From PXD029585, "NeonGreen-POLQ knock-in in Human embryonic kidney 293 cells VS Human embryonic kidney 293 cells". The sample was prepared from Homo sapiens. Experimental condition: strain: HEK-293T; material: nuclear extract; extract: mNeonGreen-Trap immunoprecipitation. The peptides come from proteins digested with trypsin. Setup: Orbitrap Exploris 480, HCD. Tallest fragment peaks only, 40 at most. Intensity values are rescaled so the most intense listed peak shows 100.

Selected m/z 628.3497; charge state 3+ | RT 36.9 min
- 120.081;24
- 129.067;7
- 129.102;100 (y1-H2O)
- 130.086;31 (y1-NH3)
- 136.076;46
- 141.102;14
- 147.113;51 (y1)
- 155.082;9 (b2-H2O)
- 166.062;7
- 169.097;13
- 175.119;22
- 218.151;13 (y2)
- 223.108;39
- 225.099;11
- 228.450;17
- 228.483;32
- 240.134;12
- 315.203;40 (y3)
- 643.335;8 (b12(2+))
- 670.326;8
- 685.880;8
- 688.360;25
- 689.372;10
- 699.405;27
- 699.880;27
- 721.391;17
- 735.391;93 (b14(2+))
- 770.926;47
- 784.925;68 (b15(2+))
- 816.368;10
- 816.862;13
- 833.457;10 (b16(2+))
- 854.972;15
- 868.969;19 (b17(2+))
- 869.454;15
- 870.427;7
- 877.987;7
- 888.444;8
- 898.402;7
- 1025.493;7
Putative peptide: ATAALARREEESLAVPAK, probability 90%
Chemical formula: C80H139N25O27; Mass error: +0.0 ppm; From protein: Uncharacterized protein C19orf47 (C19orf47, Q8N9M1); Position in protein: 182-199; Species: Homo sapiens; Stretches of unproven order: A1-S12, L13-A14